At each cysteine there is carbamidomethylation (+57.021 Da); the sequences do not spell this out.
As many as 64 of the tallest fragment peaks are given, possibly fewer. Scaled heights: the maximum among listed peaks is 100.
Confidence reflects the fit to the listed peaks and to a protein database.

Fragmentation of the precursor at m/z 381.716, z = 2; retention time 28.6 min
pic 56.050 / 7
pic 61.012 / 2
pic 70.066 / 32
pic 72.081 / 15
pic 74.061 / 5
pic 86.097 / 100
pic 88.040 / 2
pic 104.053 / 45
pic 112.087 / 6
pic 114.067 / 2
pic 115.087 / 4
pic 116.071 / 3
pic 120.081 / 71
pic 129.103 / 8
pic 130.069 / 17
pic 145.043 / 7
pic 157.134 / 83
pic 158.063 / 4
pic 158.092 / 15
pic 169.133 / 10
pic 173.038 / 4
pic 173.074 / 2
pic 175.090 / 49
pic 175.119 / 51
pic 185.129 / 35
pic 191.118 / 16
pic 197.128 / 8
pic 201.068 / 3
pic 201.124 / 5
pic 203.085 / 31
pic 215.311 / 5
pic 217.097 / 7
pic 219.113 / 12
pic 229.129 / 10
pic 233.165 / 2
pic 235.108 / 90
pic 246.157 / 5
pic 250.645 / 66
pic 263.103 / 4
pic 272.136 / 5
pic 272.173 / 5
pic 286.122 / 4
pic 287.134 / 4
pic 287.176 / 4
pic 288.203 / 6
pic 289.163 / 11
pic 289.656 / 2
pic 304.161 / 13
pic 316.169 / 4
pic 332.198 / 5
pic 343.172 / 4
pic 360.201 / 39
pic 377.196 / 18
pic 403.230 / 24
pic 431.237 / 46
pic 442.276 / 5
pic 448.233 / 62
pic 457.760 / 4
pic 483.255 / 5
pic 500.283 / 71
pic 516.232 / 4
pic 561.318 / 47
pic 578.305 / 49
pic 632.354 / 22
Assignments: imm L/I (86.097) | imm R-17 (112.087) | imm F (120.081) | a2 (157.134) | y1-17 (158.092) | y1 (175.119) | b2 (185.129) | internal FA-28 (191.118) | internal FA (219.113) | y3-17 (272.136) | y3 (289.163) | y6^2 (289.656) | b3 (332.198) | y4-17 (343.172) | y4 (360.201) | b4 (403.230) | y5 (431.237) | y6 (578.305)
Best hit: ALFAAGGR (confident, 99%)
Bond coverage: 5 of 7; From protein: Chaperone protein DnaJ (dnaJ, Q0RBC2); Organism: Frankia alni; Residues whose order the peaks leave open: A1-L2

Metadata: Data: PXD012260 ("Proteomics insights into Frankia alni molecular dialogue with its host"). The biological material was derived from Frankia alni ACN14a. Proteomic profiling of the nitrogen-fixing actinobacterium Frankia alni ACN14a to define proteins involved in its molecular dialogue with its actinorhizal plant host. Recorded for this sample: strain: ACN14a. The protein sample was treated with trypsin for digestion. Mass spectrometer used: Q Exactive.